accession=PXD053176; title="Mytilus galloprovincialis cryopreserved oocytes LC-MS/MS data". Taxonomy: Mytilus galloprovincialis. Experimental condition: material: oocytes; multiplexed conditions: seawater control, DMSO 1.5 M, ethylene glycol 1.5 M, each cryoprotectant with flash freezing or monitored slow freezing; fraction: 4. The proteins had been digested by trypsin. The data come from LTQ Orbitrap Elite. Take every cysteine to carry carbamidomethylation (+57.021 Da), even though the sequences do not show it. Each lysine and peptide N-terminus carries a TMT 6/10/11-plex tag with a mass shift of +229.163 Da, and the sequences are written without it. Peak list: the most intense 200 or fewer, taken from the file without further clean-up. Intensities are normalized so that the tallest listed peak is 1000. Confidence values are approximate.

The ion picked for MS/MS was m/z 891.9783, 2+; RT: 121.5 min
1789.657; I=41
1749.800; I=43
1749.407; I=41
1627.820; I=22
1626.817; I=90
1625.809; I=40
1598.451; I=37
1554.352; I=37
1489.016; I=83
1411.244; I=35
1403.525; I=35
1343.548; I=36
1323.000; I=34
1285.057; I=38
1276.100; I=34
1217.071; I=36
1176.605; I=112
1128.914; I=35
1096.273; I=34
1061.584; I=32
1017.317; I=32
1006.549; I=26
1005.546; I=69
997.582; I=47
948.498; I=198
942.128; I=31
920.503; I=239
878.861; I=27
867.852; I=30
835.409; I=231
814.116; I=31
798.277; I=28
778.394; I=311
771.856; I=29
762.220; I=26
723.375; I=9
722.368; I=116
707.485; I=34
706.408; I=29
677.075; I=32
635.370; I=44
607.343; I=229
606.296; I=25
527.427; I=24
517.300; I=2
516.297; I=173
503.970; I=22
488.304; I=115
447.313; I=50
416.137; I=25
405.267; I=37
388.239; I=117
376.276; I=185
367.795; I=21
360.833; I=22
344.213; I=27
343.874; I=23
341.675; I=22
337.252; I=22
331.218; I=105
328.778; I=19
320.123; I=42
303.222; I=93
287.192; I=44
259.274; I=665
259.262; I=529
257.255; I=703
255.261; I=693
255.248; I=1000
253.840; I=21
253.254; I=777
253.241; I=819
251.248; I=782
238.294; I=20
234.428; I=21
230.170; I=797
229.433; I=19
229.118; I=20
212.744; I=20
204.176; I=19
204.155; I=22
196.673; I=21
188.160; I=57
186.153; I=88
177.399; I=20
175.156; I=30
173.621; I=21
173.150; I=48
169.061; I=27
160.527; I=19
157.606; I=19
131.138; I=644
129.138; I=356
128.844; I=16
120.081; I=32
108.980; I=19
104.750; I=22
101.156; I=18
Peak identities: 120.081 immonium F, 129.138 reporter, 131.138 reporter, 230.170 cleaved tag, 303.222 a1, 331.218 b1, 376.276 y1, 388.239 b2, 447.313 y2, 488.304 a3, 516.297 b3, 517.300 b3 M+1, 607.343 y3, 722.368 y4, 723.375 y4 M+1, 778.394 b5, 835.409 b6, 920.503 a7, 948.498 b7, 1061.584 b8, 1176.605 b9
Putative IDs: {"TGQFDGIIDCAK": "99%"}
Modifications: only the fixed ones | Chemical formula: C72[13C]8H129N17[15N]2O24S | Calculated monoisotopic mass: 1781.9388 Da | Precursor mass error: +1.8 ppm | Bonds covered: 10 of 11 | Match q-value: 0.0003 | Measured neutral mass: 1781.942 Da | Order taken from the database: F4-D5